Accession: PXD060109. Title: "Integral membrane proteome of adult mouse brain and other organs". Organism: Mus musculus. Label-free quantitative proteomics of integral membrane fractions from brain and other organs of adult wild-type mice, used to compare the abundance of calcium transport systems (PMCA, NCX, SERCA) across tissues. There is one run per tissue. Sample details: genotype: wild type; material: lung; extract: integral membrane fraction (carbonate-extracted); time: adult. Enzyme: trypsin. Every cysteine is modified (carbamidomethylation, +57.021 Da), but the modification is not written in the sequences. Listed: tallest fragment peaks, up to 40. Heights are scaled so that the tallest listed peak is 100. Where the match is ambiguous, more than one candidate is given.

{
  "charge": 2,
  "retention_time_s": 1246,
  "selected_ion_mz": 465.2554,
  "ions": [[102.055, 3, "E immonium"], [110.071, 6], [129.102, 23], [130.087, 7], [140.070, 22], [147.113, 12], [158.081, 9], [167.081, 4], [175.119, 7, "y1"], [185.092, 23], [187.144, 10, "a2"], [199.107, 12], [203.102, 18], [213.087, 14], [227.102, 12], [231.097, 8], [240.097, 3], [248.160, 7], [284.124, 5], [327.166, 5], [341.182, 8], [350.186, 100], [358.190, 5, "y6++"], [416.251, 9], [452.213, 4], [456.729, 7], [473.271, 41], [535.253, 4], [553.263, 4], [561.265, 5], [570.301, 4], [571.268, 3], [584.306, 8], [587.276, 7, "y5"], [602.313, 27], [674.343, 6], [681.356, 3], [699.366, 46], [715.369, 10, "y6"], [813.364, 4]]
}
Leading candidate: TLKEEGPR 90%
Modified residues: none
Molecular formula: C39H68N12O14
Calculated monoisotopic mass: 928.4978 Da
Precursor mass error: -1.7 ppm
Intensity explained: 8%
Bond coverage: 3 of 7
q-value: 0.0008
Taxon: Mus musculus
Residues whose order the peaks leave open: T1-L2, E4-P7